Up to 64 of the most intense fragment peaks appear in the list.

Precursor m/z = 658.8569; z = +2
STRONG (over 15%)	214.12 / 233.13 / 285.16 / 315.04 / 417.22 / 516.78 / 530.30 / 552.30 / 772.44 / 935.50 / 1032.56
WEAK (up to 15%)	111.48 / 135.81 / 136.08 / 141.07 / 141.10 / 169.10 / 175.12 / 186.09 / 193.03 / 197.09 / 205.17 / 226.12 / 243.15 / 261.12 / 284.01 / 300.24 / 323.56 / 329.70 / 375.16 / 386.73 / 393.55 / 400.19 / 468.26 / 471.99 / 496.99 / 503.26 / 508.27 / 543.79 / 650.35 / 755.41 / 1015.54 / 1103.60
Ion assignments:
mz,ion
516.78,y8++
1032.56,y8+
214.12,b2+
530.30,y4+
552.30,y9++
772.44,y6+
417.22,y3+
935.50,y7+
233.13,int(PY-CO)
285.16,b3+
197.09,b2-NH3+
1103.60,y9+
508.27,y8-NH3++
261.12,int(PY)
1015.54,y8-NH3+
175.12,y1+
755.41,y6-NH3+
169.10,int(AP)
375.16,int(PYN)
386.73,y6++
543.79,y9-NH3++
136.08,imm(Y)
503.26,int(PYNK)
186.09,int(NA)
468.26,y7++
400.19,y3-NH3+
329.70,y5++
243.15,int(NK)
141.10,int(AP-CO)
Possible peptides:
  VNAPYNKINQR [high]
PTMs: none
Precursor error: -0.3 ppm
Species: Homo sapiens
Precursor neutral mass: 1315.699 Da
Order taken from the database: V1-N2, N9-Q10

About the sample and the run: organism=Homo sapiens. Peptides were produced with trypsin as the protease. Fragmented using HCD.